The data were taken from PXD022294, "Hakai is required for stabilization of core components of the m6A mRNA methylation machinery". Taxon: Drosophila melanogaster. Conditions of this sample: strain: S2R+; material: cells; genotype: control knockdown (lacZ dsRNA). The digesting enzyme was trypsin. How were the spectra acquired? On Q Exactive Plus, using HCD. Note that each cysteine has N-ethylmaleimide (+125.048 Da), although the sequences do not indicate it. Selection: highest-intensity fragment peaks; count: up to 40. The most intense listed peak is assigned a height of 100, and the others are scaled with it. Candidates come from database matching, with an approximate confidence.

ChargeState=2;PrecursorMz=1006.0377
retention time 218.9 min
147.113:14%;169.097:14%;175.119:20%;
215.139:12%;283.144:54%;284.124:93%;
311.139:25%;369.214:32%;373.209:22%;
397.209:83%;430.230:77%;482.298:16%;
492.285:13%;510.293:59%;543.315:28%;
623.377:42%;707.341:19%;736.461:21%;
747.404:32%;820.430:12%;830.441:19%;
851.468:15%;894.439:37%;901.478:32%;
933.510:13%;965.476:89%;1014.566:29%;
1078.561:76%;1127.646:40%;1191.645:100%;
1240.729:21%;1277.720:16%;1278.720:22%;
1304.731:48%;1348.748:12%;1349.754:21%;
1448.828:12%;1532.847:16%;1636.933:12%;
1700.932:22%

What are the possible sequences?
1. YFPADLILLAM(+15.99)GFLGPEK, 99%

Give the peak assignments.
[(147.113, "y1"), (373.209, "y3"), (430.230, "y4"), (543.315, "y5"), (747.404, "y7"), (894.439, "y8"), (965.476, "y9"), (1078.561, "y10"), (1191.645, "y11"), (1304.731, "y12"), (1532.847, "y14"), (1700.932, "y16"), (311.139, "b2"), (707.341, "b6"), (820.430, "b7"), (933.510, "b8"), (830.441, "y8-CH4SO"), (901.478, "y9-CH4SO"), (1014.566, "y10-CH4SO"), (1127.646, "y11-CH4SO"), (1240.729, "y12-CH4SO"), (1636.933, "y16-CH4SO"), (283.144, "a2"), (169.097, "internal PA"), (284.124, "internal PAD"), (397.209, "internal PADL"), (510.293, "internal PADLI"), (623.377, "internal PADLIL")]

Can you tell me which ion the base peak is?
The signal at m/z 1191.645 is annotated y11: the last 11 residues (LLAMGFLGPEK), charge 1+.

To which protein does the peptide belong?
Glutamate synthase [NADH] (Glts, M9NFH8), residues 2020 to 2037; it is shared, with other genes numbering 1.